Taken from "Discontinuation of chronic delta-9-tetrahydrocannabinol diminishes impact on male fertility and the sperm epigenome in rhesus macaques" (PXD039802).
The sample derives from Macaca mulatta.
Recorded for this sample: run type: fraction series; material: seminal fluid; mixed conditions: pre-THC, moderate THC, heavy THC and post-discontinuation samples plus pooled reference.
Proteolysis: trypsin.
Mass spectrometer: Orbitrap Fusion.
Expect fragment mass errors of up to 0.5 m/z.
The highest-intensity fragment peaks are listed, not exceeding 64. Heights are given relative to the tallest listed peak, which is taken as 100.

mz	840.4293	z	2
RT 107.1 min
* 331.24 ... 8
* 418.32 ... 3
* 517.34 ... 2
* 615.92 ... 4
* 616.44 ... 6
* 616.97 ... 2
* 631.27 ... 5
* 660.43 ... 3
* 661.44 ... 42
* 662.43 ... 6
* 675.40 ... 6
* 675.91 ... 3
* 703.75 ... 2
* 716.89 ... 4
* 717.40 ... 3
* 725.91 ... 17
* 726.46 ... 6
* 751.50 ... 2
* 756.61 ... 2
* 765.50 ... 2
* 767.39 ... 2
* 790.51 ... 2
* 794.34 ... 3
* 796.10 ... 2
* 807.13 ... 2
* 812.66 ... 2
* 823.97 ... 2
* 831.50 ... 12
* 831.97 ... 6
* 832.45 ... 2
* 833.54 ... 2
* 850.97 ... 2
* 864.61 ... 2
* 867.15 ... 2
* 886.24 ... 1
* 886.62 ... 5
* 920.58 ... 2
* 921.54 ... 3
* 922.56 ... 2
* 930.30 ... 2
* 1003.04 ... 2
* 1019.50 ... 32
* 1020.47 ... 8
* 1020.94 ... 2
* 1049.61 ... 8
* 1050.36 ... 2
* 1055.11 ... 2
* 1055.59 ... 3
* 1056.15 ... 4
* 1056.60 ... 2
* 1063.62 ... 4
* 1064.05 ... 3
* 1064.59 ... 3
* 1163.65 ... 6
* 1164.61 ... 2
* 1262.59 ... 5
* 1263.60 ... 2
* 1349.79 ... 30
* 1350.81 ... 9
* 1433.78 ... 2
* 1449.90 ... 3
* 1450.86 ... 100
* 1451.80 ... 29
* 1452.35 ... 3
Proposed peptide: (tmtpro)-LGWPQYNWTPN
How sure: confident, 99%
Next best: none found
Formula: C74[13C]7H111N17[15N]2O20
Theoretical neutral mass: 1678.8428 Da
Mass error: +0.7 ppm
Explained intensity: 70%
Backbone bonds with an ion: 7 of 10
Specificity: one end was not made by the enzyme
Order not shown by the fragments: G2-W3, P4-Q5, P10-N11
Ion assignments: 331.24 = y3 | 418.32 = b1 | 631.27 = y5 | 661.44 = b3 | 662.43 = b3 M+1 | 794.34 = y6 | 831.50 = prec-H2O²⁺ | 886.62 = b5 | 1019.50 = y8 | 1020.47 = y8 M+1 | 1049.61 = b6 | 1163.65 = b7 | 1164.61 = b7 M+1 | 1262.59 = y10 | 1263.60 = y10 M+1 | 1349.79 = b8 | 1350.81 = b8 M+1 | 1450.86 = b9 | 1451.80 = b9 M+1